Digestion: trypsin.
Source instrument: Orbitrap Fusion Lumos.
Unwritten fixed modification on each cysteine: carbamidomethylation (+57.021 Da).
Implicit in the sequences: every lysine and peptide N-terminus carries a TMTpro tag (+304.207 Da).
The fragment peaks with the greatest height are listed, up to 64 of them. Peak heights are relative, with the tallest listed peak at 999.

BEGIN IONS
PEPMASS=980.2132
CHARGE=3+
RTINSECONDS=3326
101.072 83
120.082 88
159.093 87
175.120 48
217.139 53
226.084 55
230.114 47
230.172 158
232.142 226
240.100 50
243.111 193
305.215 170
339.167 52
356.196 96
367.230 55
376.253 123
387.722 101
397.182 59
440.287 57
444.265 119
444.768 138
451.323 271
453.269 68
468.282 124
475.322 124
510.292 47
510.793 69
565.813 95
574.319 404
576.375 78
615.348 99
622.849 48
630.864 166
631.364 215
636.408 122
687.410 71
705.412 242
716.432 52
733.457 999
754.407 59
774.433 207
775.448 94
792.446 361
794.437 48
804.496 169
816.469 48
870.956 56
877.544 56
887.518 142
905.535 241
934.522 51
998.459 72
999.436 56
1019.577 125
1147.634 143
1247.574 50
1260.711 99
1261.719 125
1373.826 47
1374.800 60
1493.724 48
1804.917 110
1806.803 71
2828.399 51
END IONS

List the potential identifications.
AVTESINQLIMLCTQQAPGQK, confident, 99%

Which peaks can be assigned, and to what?
451.323 y1 +K, 636.408 y3 +GQ, 733.457 y4 +P, 367.230 y4++, 804.496 y5 +A, 376.253 b1 +A, 475.322 b2 +V, 576.375 b3 +T, 705.412 b4 +E, 792.446 b5 +S, 905.535 b6 +I, 1019.577 b7 +N, 1147.634 b8 +Q, 1260.711 b9 +L, 716.432 y4-NH3, 687.410 b4-H2O, 774.433 b5-H2O, 887.518 b6-H2O, 230.114 internal-TQ, 243.111 internal-NQ, 356.196 internal-INQ, 101.072 immonium Q, 305.215 intact tag, 1261.719 b9 iso1

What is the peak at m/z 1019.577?
m/z 1019.577 is labelled b7, which refers to the first 7 residues (AVTESIN), charge 1+.

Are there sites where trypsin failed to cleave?
Count: 0.

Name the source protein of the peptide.
Talin-2 (Tln2, Q71LX4), residues 1344 to 1364.

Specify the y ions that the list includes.
y1, y3, y4 and y5.